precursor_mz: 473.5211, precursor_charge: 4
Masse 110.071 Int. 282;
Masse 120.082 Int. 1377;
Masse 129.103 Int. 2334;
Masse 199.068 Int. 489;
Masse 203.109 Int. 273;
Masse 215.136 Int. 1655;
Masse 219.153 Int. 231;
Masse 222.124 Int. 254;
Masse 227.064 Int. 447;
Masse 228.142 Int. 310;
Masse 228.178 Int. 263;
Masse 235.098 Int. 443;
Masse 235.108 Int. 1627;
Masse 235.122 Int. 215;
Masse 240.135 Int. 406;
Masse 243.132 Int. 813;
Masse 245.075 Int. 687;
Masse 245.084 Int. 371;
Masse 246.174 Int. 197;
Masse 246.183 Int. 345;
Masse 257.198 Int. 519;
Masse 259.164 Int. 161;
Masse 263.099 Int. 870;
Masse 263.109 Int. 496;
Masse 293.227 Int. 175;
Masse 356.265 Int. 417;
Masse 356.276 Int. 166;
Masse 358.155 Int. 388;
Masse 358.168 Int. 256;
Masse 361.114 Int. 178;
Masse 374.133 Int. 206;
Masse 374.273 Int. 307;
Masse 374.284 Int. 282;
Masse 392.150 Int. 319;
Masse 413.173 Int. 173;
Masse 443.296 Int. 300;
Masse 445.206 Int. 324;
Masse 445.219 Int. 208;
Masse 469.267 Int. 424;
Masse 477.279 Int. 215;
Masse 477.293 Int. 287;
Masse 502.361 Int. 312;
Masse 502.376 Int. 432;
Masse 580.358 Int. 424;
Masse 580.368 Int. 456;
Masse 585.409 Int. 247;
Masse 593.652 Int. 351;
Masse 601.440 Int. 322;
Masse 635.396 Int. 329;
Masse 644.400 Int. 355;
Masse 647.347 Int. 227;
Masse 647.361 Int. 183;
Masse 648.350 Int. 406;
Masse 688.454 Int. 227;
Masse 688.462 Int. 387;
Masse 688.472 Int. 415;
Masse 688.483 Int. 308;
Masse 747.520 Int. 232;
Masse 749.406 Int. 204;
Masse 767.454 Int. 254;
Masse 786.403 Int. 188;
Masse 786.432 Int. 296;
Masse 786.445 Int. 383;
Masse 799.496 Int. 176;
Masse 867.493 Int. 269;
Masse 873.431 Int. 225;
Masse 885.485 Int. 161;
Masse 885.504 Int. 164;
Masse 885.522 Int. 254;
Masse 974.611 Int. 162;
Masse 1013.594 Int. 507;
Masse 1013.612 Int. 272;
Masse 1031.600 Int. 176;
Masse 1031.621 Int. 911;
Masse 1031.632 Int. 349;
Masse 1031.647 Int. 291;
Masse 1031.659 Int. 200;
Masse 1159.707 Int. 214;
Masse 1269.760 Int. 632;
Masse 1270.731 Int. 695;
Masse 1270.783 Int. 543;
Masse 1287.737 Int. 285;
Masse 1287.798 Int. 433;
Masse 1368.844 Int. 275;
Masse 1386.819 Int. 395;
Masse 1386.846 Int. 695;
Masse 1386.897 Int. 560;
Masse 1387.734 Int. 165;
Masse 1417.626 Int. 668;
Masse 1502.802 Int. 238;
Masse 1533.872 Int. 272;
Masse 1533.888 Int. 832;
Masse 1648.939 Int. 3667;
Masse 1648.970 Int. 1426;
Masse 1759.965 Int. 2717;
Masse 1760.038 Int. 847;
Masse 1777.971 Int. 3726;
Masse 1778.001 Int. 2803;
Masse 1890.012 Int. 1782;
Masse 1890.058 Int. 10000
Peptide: IEDFVQKGSAQSVKKVK
Confidence: confident
PTMs: none; Molecular formula: C84H143N23O26; Error: -1.1 ppm; Explained intensity: 42%; From protein: Protein mono-ADP-ribosyltransferase PARP14 (PARP14, Q460N5); Residues: 1351-1367; Taxon: Homo sapiens; Order not fixed by the main ion series: S9-Q11, V16-K17
Identified fragments:
  246.183 y2+
  374.273 y3+
  502.376 y4+
  601.440 y5+
  688.472 y6+
  974.611 y9+
  1031.621 y10+
  1159.707 y11+
  580.358 y11++
  1287.798 y12+
  644.400 y12++
  1386.846 y13+
  1533.888 y14+
  767.454 y14++
  1648.939 y15+
  1777.971 y16+
  243.132 b2+
  358.155 b3+
  129.103 y1-H2O+
  356.265 y3-H2O+
  799.496 y7-NH3+
  1013.612 y10-H2O+
  1269.760 y12-H2O+
  1270.731 y12-NH3+
  635.396 y12-H2O++
  1368.844 y13-H2O+
  1759.965 y16-H2O+
  215.136 a2+
  469.267 precursor-NH3++++
  374.133 internal-EDF-H2O
  392.150 internal-EDF
  443.296 internal-SVKK
  120.082 immonium F
  1270.783 y12-H2O+ isotope

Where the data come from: Derived from Homo sapiens. Peptides analyzed as is, no protease digest. Run on TripleTOF 5600.